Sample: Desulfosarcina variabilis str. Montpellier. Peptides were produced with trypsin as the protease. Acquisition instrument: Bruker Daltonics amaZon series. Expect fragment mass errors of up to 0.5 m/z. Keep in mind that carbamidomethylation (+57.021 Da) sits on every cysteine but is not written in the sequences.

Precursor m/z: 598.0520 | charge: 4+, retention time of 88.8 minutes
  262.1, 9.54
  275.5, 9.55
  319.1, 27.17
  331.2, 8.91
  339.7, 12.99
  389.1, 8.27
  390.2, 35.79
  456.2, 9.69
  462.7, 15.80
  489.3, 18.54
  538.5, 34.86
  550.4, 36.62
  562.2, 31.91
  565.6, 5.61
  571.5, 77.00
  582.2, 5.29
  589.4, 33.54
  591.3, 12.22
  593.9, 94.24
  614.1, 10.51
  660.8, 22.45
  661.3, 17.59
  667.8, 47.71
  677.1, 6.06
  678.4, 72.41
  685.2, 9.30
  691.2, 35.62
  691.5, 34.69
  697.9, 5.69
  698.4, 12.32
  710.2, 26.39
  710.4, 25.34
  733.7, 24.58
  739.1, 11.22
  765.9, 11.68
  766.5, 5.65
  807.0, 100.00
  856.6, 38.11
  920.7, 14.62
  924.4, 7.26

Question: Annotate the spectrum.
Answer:
262.1 → y2
319.1 → y3
390.2 → y4
550.4 → y5
678.4 → y6
339.7 → y6++
924.4 → y8
462.7 → y8++
591.3 → y11++
456.2 → b8++
697.9 → b13++
733.7 → b14++
807.0 → b15++
538.5 → b15+++
856.6 → b16++
571.5 → b16+++
920.7 → b17++
667.8 → b18+++
691.2 → b19+++
710.2 → b20+++
661.3 → y6-NH3
582.2 → y11-H2O++
766.5 → b7-NH3
593.9 → prec-H2O++++

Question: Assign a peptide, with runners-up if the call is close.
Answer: IVRPSDDKAPESVAFVQCAGSR (confidence 0.99)

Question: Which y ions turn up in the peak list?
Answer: y2, y3, y4, y5, y6, y8 and y11.

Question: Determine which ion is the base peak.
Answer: Ion: b15++. m/z: 807.0. Corresponds to the first 15 residues (IVRPSDDKAPESVAF), charge 2+.

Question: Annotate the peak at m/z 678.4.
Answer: It is y6 at m/z 678.4: the last 6 residues (QCAGSR), charge 1+.